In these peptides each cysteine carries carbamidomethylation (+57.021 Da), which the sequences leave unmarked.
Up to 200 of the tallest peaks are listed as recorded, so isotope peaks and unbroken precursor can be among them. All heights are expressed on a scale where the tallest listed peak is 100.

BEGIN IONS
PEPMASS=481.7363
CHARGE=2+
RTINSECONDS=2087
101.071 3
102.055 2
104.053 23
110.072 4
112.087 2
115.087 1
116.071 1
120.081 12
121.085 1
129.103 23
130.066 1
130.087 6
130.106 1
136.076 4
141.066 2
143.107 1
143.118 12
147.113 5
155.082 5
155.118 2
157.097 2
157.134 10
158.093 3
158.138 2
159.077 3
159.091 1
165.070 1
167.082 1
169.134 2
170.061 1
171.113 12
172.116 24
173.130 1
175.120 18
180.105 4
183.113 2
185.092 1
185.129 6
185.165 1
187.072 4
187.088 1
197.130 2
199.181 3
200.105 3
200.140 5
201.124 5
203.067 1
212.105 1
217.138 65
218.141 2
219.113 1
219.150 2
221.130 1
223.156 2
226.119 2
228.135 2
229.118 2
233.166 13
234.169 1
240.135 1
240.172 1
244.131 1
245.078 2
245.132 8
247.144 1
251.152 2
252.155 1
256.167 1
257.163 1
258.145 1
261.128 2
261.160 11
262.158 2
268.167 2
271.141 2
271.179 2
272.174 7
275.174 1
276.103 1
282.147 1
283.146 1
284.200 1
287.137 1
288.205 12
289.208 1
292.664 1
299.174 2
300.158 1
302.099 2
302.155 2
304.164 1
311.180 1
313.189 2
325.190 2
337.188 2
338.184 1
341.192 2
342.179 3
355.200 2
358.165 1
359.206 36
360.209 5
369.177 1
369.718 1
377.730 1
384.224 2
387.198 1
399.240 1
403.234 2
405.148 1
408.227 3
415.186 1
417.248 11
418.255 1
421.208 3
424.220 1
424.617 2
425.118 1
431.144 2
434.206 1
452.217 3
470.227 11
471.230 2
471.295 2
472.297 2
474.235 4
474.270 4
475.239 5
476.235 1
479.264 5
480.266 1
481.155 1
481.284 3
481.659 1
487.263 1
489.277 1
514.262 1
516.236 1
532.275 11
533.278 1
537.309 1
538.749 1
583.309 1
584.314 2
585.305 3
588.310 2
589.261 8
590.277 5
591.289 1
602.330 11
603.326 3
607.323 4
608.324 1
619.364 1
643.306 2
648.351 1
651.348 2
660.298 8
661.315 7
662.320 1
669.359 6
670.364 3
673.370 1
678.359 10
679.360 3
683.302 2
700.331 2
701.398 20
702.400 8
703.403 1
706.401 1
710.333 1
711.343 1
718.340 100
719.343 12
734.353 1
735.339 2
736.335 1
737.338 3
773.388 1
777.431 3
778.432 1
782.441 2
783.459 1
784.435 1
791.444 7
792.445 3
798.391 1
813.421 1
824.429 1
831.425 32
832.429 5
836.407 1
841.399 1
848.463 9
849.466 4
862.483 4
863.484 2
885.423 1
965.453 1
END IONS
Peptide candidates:
#1 MLGEDELR (99%)
Mods: none; Formula: C39H67N11O15S; Monoisotopic mass: 961.4539 Da; Error: +4.3 ppm; Matched intensity: 42%; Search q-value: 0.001; Order not fixed by the main ion series: none
What each peak is:
102.055 immonium E
104.053 immonium M
112.087 immonium R-NH3
143.118 int. LG-CO
158.093 y1-NH3
159.077 int. GE-CO
171.113 int. LG
175.120 y1
187.072 int. GE
217.138 a2
218.141 a2 13C
245.078 int. ED
245.132 b2
271.179 y2-NH3
282.147 int. LGE-H2O
288.205 y2
289.208 y2 13C
300.158 int. LGE
302.099 int. GED
302.155 b3
358.165 int. DEL
399.240 y3-H2O
415.186 int. LGED
417.248 y3
418.255 y3 13C
431.144 int. GEDE
514.262 y4-H2O
532.275 y4
533.278 y4 13C
643.306 y5-H2O
661.315 y5
662.320 y5 13C
700.331 y6-H2O
718.340 y6
719.343 y6 13C
813.421 y7-H2O
831.425 y7
832.429 y7 13C

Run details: The sample: organism: Colpophyllia natans; material: coral nubbin (tissue with skeleton). Cleaved with trypsin. What were the spectra measured on? Orbitrap Fusion Lumos.